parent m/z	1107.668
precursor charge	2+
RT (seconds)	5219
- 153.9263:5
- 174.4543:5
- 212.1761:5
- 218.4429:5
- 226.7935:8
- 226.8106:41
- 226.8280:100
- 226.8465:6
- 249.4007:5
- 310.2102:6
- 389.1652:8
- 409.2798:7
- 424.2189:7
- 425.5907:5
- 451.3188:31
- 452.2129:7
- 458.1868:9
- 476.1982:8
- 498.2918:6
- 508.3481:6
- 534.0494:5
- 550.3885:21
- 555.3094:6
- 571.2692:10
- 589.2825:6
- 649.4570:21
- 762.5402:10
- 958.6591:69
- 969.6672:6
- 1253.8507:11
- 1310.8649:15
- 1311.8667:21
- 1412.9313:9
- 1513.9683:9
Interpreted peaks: 451.3188 = y1 +K(+304.21), 550.3885 = y2 +V, 649.4570 = y3 +V, 762.5402 = y4 +I, 958.6591 = y6 +PV, 1253.8507 = y9 +PVV, 1310.8649 = y10 +G, 389.1652 = b4, 476.1982 = b5 +S, 589.2825 = b6 +I, 458.1868 = b5-H2O, 571.2692 = b6-H2O, 310.2102 = PVI internal, 409.2798 = VPVI internal, 508.3481 = PVIVV internal, 1311.8667 = y10 isotope
Match: TSAESILTTGPVVPVIVVK(+304.21)
ID confidence: 99%
Elemental formula: C95[13C]7H177N21[15N]2O30 | Matched intensity: 52% | Bonds covered: 10 of 18 | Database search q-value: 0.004 | Precursor neutral mass: 2213.321 Da

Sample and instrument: Cleaved with trypsin. Instrument | Orbitrap Fusion Lumos.